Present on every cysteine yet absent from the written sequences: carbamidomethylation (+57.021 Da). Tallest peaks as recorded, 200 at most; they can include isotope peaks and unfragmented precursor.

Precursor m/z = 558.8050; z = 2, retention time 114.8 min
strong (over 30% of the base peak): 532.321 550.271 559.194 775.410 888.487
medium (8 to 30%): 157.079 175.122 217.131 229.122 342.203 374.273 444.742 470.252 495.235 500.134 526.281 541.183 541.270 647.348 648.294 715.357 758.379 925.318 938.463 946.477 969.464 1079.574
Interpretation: DLLQDPFLR, very high
Chemical formula: C51H81N13O15
Theoretical neutral mass: 1115.5975 Da
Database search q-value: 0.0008
Measured neutral mass: 1115.595 Da
Assignments:
mz,ion
175.12,y1
229.12,b2
342.20,b3
444.74,y7++
470.25,b4
532.32,y4
647.35,y5
758.38,y6-NH3
775.41,y6
888.49,y7

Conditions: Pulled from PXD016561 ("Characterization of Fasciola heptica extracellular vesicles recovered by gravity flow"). The biological source of the sample is Fasciola hepatica. The proteins underwent trypsin digestion.